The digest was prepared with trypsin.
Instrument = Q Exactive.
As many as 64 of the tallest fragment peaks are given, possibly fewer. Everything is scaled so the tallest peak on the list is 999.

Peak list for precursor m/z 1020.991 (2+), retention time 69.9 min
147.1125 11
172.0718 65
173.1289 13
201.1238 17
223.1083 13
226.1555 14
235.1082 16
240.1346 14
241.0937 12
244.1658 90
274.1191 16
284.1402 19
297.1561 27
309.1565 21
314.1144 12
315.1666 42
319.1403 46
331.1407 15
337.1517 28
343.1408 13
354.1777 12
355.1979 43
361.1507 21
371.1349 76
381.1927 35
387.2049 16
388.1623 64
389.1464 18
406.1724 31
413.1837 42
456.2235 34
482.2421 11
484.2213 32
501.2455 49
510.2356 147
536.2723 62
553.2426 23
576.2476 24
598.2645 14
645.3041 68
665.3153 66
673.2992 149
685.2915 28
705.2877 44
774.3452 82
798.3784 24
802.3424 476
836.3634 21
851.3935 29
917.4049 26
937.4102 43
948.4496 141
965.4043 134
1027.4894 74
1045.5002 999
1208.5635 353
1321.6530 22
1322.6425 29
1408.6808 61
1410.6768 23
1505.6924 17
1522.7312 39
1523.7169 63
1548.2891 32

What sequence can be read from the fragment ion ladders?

Converting the precursor at m/z 1020.991 (2+) to neutral mass gives 2039.967 Da.

In the y series, reading runs from the C-terminus and begins at water plus a proton (19.018):
y1 147.1125: +128.0947 = K
y2 244.1658: +97.0533 = P
y4 536.2723: +292.1065 = a gap that fits E + Y (order open)
y5 665.3153: +129.0430 = E
y6 851.3935: +186.0782 = W
y7 948.4496: +97.0561 = P
y8 1045.5002: +97.0506 = P
y9 1208.5635: +163.0633 = Y
y10 1321.6530: +113.0895 = L/I
y11 1408.6808: +87.0278 = S
y12 1522.7312: +114.0504 = N
Last y ion to MH+: 518.24 = residues left unassigned

From a start of one proton (1.007), the b ions read from the N-terminal end:
b2 172.0718: +171.0645 = a gap that fits G + N (order open)
b3 319.1403: +147.0685 = F
b4 406.1724: +87.0321 = S

Across the two ladders, b 406.1724 to the complement of y 1522.7312: 113.08 = L/I

Sequence with mass gaps: [171.0645]FSLNSLYPPWE[292.1065]PK. Read L as L or I.

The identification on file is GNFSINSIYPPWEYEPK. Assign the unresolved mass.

- GN: calculated 171.064, observed 171.0645
- YE: calculated 292.106, observed 292.1065
The whole peptide comes to 2039.963 Da, against 2039.967 measured.

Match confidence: 99%
Peak identities:
147.1125 → y1
172.0718 → b2
173.1289 → SI-CO internal
201.1238 → SI internal
226.1555 → y2-H2O
235.1082 → FS internal
244.1658 → y2
284.1402 → PW internal
297.1561 → SIN-H2O internal
315.1666 → SIN internal
319.1403 → b3
355.1979 → y3-H2O
381.1927 → PPW internal
388.1623 → b4-H2O
389.1464 → b4-NH3
406.1724 → b4
413.1837 → PWE internal
501.2455 → b5-H2O
510.2356 → PPWE internal
536.2723 → y4
576.2476 → PWEY internal
665.3153 → y5
673.2992 → PPWEY internal
705.2877 → PWEYE internal
802.3424 → PPWEYE internal
851.3935 → y6
948.4496 → y7
1027.4894 → y8-H2O
1045.5002 → y8
1208.5635 → y9
1321.6530 → y10
1408.6808 → y11
1522.7312 → y12